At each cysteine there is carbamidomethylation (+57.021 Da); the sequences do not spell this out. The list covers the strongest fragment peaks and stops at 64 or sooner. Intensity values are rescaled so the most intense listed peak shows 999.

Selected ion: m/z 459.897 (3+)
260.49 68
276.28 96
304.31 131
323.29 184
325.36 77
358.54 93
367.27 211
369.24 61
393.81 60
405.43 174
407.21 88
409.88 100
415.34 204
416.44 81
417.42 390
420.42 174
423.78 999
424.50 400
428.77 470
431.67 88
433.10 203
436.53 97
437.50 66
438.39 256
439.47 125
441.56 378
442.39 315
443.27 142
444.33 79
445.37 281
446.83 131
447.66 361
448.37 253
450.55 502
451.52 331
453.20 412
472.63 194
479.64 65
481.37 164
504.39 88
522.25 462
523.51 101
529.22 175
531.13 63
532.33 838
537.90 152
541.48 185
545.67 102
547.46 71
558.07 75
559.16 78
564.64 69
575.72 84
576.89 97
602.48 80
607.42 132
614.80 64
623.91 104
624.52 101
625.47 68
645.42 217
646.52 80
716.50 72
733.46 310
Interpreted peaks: 304.31 = y2 +ER, 417.42 = y3 +L, 532.33 = y4 +D, 645.42 = y5 +L, 428.77 = y7++ +PN, 522.25 = b5, 733.46 = b7 +PN, 367.27 = b7++, 423.78 = b8++ +L, 481.37 = b9++ +D, 537.90 = b10++ +L, 602.48 = b11++ +E, 646.52 = y5 iso1
Hits: {"HPASEPNLDLER": "almost certain"}
Modifications: none
Chemical formula: C58H92N18O21
Cleavages seen: 6 of 11
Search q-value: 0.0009
Source protein: Microtubule-actin cross-linking factor 1, isoforms 1/2/3/4 (Macf1, Q9QXZ0)
Position in protein: 1233-1244
Taxon: Mus musculus
Measured neutral mass: 1376.669 Da
Order not shown by the fragments: H1-E5, P6-N7

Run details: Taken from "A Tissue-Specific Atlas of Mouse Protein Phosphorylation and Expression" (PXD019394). The sample was sourced from Mus musculus. Experimental condition: run type: fraction series; material: brain; extract: whole proteome, in-gel tryptic digest; fraction: 1. The protease here was trypsin. Instrument: LTQ Orbitrap; fragmentation: CID. Expect fragment mass errors of up to 0.5 m/z.